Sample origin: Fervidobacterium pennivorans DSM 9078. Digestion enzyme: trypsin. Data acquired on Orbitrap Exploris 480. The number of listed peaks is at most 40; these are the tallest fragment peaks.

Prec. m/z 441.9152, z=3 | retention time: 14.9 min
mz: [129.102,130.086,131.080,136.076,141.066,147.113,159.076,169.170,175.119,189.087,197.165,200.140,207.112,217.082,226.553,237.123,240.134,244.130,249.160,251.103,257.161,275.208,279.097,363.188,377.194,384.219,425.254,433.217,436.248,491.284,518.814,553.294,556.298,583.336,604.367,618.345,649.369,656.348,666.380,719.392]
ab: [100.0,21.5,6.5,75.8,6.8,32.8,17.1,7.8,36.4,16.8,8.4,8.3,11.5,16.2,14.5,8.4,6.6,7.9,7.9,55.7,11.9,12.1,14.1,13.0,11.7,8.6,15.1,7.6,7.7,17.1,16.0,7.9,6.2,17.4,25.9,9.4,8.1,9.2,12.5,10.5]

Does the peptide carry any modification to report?
No, nothing to report.

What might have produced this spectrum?
GTEKRPVMIHR
ID confidence: 0.99

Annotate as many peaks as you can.
y1 175.119, y9++ 583.336, b2 159.076, y8++ 518.814, b2-H2O 141.066, a2 131.080, y4 556.298

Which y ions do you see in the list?
y1, y4, y8 and y9.

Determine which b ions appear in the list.
b2.